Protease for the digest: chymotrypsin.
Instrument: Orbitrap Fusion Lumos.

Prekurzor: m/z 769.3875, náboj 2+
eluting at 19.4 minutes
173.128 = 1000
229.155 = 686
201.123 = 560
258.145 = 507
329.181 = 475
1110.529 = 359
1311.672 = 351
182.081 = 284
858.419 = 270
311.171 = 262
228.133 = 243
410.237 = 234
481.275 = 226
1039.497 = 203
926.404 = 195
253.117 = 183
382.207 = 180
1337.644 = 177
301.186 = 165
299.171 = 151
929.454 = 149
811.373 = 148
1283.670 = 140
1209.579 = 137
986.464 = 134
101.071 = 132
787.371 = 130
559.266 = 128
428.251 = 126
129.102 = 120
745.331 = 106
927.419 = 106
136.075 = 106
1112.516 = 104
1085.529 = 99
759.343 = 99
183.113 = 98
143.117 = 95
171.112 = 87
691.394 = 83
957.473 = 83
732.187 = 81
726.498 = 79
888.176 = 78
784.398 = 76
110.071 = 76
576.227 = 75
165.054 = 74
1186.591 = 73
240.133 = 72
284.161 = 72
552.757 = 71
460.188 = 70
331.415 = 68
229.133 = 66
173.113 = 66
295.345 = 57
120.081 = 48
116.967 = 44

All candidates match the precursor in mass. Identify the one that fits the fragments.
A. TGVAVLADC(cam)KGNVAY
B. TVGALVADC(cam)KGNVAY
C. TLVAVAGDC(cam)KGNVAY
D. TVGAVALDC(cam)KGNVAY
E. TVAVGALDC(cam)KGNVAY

D; TVGAVALDC(cam)KGNVAY.

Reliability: almost certain
Peak labels:
- 136.075: Y immonium
- 143.117: int. AV-CO
- 171.112: int. AV
- 173.128: a2
- 182.081: y1
- 183.113: b2-H2O
- 201.123: b2
- 228.133: int. VGA
- 240.133: b3-H2O
- 253.117: y2
- 258.145: b3
- 299.171: int. GAVA
- 301.186: a4
- 311.171: b4-H2O
- 329.181: b4
- 410.237: b5-H2O
- 428.251: b5
- 460.188: int. ALDC(cam)
- 481.275: b6-H2O
- 811.373: y7
- 926.404: y8
- 1039.497: y9
- 1110.529: y10
- 1186.591: b12
- 1209.579: y11
- 1337.644: y13